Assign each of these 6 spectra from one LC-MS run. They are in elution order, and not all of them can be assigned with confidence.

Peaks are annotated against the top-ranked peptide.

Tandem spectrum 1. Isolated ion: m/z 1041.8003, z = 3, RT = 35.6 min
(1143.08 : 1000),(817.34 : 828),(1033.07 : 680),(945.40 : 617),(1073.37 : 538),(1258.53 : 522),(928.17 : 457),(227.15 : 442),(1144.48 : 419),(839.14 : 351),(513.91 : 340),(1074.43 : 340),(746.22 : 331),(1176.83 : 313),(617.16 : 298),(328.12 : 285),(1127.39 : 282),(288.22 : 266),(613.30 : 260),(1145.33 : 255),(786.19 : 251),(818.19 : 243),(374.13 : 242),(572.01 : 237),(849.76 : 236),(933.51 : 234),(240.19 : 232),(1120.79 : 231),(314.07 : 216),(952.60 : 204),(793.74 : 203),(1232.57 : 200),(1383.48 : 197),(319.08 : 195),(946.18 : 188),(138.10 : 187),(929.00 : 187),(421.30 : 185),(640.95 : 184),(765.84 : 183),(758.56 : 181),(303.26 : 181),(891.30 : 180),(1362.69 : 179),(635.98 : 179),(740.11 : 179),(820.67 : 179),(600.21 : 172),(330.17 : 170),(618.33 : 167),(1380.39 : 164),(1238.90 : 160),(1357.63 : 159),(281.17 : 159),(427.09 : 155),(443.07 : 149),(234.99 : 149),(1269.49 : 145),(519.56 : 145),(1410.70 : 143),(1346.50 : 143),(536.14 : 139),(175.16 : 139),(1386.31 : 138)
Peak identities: 175.16 y1 +R; 303.26 y2 +Q; 374.13 y3 +A; 617.16 y5 +QD; 746.22 y6 +E; 817.34 y7 +A; 945.40 y8 +Q; 1073.37 y9 +Q; 1144.48 y10 +A; 1258.53 y11 +N; 1357.63 y12 +V; 1143.08 y20(2+); 227.15 b2 +LL; 600.21 y5-17; 933.51 b16(2+) or y24(3+); 818.19 y7 13C; 1074.43 y9 13C; 1145.33 y10 13C
What it could be:
1) LLVSM(ox)C(triox)QGNRDENQNVNAQQAEQDAQR, likely, 80%
2) another sequence or form, long shot, 20%

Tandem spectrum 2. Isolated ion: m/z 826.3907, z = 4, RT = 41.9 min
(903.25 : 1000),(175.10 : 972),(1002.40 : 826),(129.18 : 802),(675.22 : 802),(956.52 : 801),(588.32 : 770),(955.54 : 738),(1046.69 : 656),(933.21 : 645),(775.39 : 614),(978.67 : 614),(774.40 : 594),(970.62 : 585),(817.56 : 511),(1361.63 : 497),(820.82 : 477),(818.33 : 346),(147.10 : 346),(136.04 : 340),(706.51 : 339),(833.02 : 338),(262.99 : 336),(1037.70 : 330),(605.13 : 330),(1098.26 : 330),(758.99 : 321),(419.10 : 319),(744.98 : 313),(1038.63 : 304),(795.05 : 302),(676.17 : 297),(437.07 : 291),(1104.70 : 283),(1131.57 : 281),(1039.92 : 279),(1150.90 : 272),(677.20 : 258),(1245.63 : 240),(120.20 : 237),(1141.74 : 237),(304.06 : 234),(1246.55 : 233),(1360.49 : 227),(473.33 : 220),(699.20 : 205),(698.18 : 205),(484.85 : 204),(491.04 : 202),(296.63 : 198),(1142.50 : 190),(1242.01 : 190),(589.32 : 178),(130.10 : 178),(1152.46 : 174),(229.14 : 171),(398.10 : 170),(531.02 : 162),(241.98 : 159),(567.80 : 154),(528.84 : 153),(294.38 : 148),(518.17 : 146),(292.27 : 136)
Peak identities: 588.32 y5; 675.22 y6 +S; 774.40 y7 +V; 903.25 y8 +E; 1002.40 y9 +V; 437.07 b4; 1150.90 b21(2+); 304.06 b3-18; 419.10 b4-18; 147.10 a2; 175.10 y1 or b2; 120.20 imm. F; 136.04 imm. Y; 589.32 y5 13C; 676.17 y6 13C
What it could be:
1) SSFDPGQDTYQHPPKDGNSLQVEVSPTSQR as its M+1 isotope, very likely, 85%
2) another sequence or form, long shot, 15%

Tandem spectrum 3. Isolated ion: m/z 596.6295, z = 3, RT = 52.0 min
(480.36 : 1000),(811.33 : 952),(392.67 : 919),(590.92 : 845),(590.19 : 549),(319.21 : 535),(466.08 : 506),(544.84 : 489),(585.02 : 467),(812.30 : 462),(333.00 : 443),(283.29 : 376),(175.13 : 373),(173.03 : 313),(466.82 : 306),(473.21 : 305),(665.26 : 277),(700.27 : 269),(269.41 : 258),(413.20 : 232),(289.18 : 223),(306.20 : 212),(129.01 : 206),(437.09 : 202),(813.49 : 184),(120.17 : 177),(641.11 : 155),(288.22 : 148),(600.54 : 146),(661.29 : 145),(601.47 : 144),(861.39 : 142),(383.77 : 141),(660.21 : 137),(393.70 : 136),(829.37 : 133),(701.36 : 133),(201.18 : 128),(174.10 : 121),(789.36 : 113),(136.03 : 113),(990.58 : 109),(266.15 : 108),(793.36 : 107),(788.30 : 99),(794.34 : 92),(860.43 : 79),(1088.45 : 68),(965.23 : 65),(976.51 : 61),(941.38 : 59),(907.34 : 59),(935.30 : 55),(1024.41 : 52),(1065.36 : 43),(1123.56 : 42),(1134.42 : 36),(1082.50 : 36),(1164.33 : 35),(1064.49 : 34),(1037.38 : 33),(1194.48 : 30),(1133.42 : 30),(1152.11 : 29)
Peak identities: 175.13 y1 +R; 288.22 y2 +L; 473.21 y4 +GQ; 700.27 y6 +LN; 829.37 y7 +E; 976.51 y8 +F; 1123.56 y9 +F; 129.01 b2 +AG; 413.20 b4 +QR; 665.26 b6 +E(al)V; 333.00 b6(2+); 480.36 b8(2+) +FF; 1088.45 b9 +E; 544.84 b9(2+); 941.38 b8-18; 590.92 precursor-18(3+); 120.17 imm. F; 701.36 y6 13C
What it could be:
1) AGQREVFFELNGQLR with an aluminium ion in place of three protons (+23.958 Da); the site is not settled, very likely, 90%

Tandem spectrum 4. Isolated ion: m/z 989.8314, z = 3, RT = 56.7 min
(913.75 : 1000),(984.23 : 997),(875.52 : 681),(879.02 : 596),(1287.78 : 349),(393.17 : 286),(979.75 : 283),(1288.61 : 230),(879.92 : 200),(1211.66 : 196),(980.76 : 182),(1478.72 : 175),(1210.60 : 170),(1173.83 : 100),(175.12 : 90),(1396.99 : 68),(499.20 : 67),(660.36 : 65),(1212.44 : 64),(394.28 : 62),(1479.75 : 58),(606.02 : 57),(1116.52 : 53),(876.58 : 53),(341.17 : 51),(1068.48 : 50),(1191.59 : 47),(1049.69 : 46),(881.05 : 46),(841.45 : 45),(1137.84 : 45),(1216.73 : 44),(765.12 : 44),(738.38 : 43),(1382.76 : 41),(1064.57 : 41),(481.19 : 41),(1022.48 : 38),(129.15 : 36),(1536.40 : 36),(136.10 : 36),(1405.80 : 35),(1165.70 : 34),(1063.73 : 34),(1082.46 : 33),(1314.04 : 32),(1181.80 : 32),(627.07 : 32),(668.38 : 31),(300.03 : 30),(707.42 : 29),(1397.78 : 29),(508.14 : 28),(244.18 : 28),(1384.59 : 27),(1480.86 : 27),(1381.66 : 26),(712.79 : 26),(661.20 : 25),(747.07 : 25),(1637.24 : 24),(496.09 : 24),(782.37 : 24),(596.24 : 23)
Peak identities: 175.12 y1 +R; 393.17 y3 +AF; 508.14 y4 +D; 841.45 y7 +FSV; 1082.46 y9 +LQ; 1210.60 y10 +K; 606.02 y10(2+); 1181.80 y20(2+); 875.52 y23(3+) +SSS; 913.75 y24(3+) +D; 660.36 b12(2+); 879.02 b16(2+); 1287.78 b23(2+); 1396.99 b25(2+) +AF; 1064.57 y9-18; 394.28 y3 13C
What it could be:
1) LDDSSSAFRSPRPQPDKLQFSVDAFR as its M+1 isotope, very likely, 90%

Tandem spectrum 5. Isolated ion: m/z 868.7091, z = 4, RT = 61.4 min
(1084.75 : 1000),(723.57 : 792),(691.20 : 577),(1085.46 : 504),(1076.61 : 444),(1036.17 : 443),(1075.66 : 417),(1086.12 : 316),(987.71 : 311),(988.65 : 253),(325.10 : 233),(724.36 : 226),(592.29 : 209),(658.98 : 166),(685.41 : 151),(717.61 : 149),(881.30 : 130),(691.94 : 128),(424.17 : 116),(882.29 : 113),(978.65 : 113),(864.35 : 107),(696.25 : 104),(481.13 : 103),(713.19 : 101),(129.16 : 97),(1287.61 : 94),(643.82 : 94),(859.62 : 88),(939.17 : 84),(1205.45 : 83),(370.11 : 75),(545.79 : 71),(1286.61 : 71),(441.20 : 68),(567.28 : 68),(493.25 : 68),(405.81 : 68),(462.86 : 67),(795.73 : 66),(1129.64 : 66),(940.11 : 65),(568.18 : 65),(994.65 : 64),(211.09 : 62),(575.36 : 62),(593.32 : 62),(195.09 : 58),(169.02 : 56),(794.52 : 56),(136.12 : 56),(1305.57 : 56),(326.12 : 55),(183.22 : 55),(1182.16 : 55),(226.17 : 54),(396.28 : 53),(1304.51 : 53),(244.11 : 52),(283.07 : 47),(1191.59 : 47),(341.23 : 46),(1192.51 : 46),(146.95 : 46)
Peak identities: 341.23 y5(2+); 462.86 y7(2+) +EN; 939.17 y17(2+); 987.71 y18(2+) +P; 658.98 y18(3+); 1036.17 y19(2+) +P; 691.20 y19(3+); 1084.75 y20(2+) +P; 723.57 y20(3+); 794.52 y22(3+) +NV; 1086.12 y31(3+); 370.11 b4; 713.19 b7 +QSQ; 881.30 b9 +PA; 1205.45 b12 +PLN; 1304.51 b13 +V; 1075.66 y20-18(2+); 1182.16 y22-18(2+); 481.13 b5-17; 567.28 b6-18; 696.25 b7-17; 1286.61 b13-18; 978.65 y18-18(2+) or b10
What it could be:
1) QSGPQSQPAPLNVPPPAAPVLGTIN(deam)DENRRPPR, toss-up, 40%
2) QSGPQSQPAPLNVPPPAAPVLGTINDEN(deam)RRPPR, long shot, 30%
3) another sequence or form, long shot, 30%

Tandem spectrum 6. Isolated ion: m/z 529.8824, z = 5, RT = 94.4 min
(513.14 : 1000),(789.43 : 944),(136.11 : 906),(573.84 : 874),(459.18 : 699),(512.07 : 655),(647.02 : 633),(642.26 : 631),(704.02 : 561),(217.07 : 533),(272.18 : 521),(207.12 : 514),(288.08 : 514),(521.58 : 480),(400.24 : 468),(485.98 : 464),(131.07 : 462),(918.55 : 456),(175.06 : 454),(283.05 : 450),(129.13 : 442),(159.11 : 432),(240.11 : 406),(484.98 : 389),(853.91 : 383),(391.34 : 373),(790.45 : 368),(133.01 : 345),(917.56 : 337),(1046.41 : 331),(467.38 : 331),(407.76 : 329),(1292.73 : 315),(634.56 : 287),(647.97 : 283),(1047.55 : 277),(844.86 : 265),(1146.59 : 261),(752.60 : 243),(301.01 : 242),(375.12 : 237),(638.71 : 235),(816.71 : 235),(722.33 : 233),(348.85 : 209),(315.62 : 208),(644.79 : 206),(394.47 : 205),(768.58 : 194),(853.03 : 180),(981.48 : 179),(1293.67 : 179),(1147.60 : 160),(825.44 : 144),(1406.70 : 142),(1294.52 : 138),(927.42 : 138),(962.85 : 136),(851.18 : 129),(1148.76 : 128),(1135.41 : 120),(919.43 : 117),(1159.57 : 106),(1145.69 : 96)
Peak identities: 175.06 y1 +R; 272.18 y2 +P; 400.24 y3 +K; 642.26 y5 +IE; 789.43 y6 +F; 917.56 y7 +K; 1145.69 y9 +VE; 1292.73 y10 +F; 647.02 y10(2+); 512.07 y13(3+) +GAL; 853.03 y15(2+) +GN; 722.33 b7; 217.07 b2-18; 207.12 a2; 136.11 imm. Y; 790.45 y6 13C; 1293.67 y10 13C
What it could be:
1) AYSEALSAFGNGALFVEKFIEKPR as its M+1 isotope, near certain, 98%

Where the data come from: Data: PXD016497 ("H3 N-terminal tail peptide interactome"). The sample was prepared from Xenopus laevis. Recorded for this sample: material: egg extract; extract: biotinylated H3.3 N-terminal tail peptide pull-down, streptavidin beads. Proteolysis was carried out with trypsin. Instrument: Orbitrap Fusion, HCD. Low-resolution MS/MS; allow 0.5 m/z on fragment masses.